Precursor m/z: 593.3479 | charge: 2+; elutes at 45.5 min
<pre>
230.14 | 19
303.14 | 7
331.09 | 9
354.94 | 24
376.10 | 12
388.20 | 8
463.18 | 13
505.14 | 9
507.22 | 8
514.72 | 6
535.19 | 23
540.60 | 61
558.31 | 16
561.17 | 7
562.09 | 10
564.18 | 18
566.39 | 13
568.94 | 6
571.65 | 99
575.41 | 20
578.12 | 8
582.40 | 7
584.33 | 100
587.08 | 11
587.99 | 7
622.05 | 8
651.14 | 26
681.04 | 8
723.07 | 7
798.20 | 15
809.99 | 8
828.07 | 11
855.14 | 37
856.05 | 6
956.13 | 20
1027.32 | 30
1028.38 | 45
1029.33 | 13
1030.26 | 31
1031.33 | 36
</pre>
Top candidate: [TMT6plex]-TGFSTSK[TMT6plex]
ID confidence: firm
Modifications: a TMT 6/10/11-plex tag on the N-terminus and a TMT 6/10/11-plex tag on K7
Calculated monoisotopic mass: 1184.6807 Da
Mass error: +0.5 ppm
Intensity explained: 35%
Bonds covered: 6 of 6
Protein: Polyamine-transporting ATPase 13A3 (Atp13a3, Q5XF89)
Taxon: Mus musculus
Neutral mass: 1184.681 Da
Stretches of unproven order: none
Assigned peaks: 303.14: a1+ | 331.09: b1+ | 376.10: y1+ | 388.20: b2+ | 463.18: y2+ | 507.22: a3+ | 535.19: b3+ | 564.18: y3+ | 584.33: parent-H2O++ | 622.05: b4+ | 651.14: y4+ | 798.20: y5+ | 855.14: y6+ | 856.05: y6+ iso1

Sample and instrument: The sample material stems from Mus musculus. The proteins had been digested by trypsin. Fragmentation = CID. Expect fragment mass errors of up to 0.5 m/z.